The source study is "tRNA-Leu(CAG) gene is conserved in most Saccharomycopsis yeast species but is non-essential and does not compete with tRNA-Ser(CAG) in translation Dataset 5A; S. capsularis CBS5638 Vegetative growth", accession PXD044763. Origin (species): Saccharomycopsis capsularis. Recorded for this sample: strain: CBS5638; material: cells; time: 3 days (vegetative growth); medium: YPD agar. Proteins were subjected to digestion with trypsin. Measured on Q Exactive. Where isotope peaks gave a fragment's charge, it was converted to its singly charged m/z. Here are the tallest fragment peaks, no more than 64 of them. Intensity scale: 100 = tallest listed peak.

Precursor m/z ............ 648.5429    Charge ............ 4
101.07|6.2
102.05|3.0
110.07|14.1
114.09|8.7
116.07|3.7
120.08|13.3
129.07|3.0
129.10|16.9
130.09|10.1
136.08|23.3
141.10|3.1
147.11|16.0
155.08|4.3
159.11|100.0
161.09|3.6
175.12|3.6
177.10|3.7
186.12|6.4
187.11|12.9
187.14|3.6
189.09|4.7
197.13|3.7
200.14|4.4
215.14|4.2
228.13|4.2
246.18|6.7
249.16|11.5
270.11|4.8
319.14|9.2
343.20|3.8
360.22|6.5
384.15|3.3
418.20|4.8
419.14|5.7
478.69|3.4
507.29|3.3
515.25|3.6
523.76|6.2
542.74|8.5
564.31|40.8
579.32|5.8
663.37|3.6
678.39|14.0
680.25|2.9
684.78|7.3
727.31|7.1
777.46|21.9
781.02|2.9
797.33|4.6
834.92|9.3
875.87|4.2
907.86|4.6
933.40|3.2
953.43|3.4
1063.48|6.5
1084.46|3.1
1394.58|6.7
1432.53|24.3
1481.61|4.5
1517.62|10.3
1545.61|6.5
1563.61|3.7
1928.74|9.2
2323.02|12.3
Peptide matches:
#1 SVEM(ox)HHETLEQGLPGDNVGFNVK with a calcium ion in place of two protons (+37.947 Da); the site is not settled [toss-up, 40%]
Precursor neutral mass: 2590.142 Da
What each peak is:
101.07|6.2 <immonium Q>
102.05|3.0 <immonium E>
110.07|14.1 <immonium H>
114.09|8.7 <none>
116.07|3.7 <none>
120.08|13.3 <immonium F>
129.07|3.0 <none>
129.10|16.9 <y1-H2O>
130.09|10.1 <y1-NH3>
136.08|23.3 <none>
141.10|3.1 <none>
147.11|16.0 <y1>
155.08|4.3 <PG internal>
159.11|100.0 <a2>
161.09|3.6 <none>
175.12|3.6 <none>
177.10|3.7 <none>
186.12|6.4 <none>
187.11|12.9 <b2>
187.14|3.6 <TL-CO internal>
189.09|4.7 <none>
197.13|3.7 <TL-H2O internal>
200.14|4.4 <none>
215.14|4.2 <TL internal>
228.13|4.2 <none>
246.18|6.7 <y2>
249.16|11.5 <none>
270.11|4.8 <PGD internal>
319.14|9.2 <GFN internal>
343.20|3.8 <y3-NH3>
360.22|6.5 <y3>
384.15|3.3 <PGDN internal>
418.20|4.8 <NVGF internal>
419.14|5.7 <none>
478.69|3.4 <none>
507.29|3.3 <y4>
515.25|3.6 <y10-NH3++>
523.76|6.2 <y10++>
542.74|8.5 <none>
564.31|40.8 <y5>
579.32|5.8 <none>
663.37|3.6 <y6>
678.39|14.0 <none>
680.25|2.9 <none>
684.78|7.3 <none>
727.31|7.1 <none>
777.46|21.9 <none>
781.02|2.9 <none>
797.33|4.6 <none>
834.92|9.3 <none>
875.87|4.2 <none>
907.86|4.6 <b16++>
933.40|3.2 <none>
953.43|3.4 <none>
1063.48|6.5 <none>
1084.46|3.1 <none>
1394.58|6.7 <none>
1432.53|24.3 <b12>
1481.61|4.5 <b13-CH4SO>
1517.62|10.3 <a13>
1545.61|6.5 <b13>
1563.61|3.7 <none>
1928.74|9.2 <b17>
2323.02|12.3 <none>